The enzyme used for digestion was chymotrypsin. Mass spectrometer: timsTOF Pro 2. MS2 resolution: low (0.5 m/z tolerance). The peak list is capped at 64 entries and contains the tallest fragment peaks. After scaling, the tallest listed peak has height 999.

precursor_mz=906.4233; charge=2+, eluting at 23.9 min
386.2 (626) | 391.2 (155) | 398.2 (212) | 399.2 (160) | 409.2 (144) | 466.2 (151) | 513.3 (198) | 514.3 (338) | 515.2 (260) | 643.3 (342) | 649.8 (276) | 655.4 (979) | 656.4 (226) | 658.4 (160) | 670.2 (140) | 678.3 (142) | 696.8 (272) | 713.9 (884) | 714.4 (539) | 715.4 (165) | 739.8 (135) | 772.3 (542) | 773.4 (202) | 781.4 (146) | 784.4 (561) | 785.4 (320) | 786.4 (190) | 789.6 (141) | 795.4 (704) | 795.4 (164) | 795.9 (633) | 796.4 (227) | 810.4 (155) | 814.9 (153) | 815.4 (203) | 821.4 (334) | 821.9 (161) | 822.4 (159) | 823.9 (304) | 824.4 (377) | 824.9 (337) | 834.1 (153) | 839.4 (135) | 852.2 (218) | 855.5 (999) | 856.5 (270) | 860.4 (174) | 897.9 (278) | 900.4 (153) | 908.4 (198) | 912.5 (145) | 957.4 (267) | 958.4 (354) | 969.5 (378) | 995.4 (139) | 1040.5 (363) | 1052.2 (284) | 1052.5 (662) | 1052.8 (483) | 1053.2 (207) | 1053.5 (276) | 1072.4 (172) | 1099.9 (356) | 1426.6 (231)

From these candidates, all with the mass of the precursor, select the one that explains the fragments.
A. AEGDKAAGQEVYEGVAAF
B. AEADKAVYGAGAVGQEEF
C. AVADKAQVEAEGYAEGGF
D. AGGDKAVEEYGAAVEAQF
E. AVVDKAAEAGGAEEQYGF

E
Number of matched b and y ions: 4 for A, 2 for B, 8 for C, 1 for D and 20 for E.

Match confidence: 0.99
What each peak is: b9+ (855.5), b7+ (655.4), b15++ (713.9), b16++ (795.4), y3+ (386.2), b8+ (784.4), y6+ (772.3), y14++ (714.4), b11+ (969.5), b12+ (1040.5), y5+ (643.3), y4+ (514.3), y16++ (821.4), b8+ isotope (785.4), b17++ (823.9), b14++ (649.8), b9+ isotope (856.5), y9+ (957.4), b15+ (1426.6), b7+ isotope (656.4), y6+ isotope (773.4), b5+ (513.3), y8+ (900.4), b10+ (912.5)